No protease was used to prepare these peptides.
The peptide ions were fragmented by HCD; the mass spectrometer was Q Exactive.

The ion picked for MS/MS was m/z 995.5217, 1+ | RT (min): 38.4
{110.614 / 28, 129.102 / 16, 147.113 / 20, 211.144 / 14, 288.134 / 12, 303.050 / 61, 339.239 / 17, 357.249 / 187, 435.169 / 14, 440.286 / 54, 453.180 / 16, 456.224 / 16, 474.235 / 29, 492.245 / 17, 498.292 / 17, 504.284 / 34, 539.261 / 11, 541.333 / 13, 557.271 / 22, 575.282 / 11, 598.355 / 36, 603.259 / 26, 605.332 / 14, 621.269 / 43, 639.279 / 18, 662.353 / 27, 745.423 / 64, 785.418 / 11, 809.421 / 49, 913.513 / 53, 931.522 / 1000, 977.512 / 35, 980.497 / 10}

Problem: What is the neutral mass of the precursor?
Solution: Neutral mass: 994.514 Da; formula: (m/z − 1.00728) × 1.

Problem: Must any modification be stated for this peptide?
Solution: Yes, oxidation on M6.

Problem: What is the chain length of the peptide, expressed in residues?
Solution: The peptide has 9 residues.

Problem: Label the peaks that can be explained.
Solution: y1-18 (129.102); y1 (147.113); y3-18 (339.239); y3 (357.249); y4-64 (440.286); internal FGTM[Oxidation] (453.180); b5-18 (474.235); b5 (492.245); y4 (504.284); y5-64 (541.333); b6-64 (575.282); y6-64 (598.355); y5 (605.332); b6-18 (621.269); b6 (639.279); y6 (662.353); y7-64 (745.423); b8-64 (785.418); y7 (809.421); prec-64 (931.522); prec-18 (977.512)

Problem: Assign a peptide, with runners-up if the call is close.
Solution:
1. SVFGTM[Oxidation]PLK (0.99)

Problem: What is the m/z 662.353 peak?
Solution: For m/z 662.353, the assignment is y6: the last 6 residues (GTMPLK), charge 1+.

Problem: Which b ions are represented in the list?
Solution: b5 and b6.

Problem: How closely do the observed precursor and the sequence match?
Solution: Calc. m/z 995.5230, error -1.3 ppm.

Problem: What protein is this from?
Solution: Exostosin-2 (EXT2, Q93063), residues 682 to 690.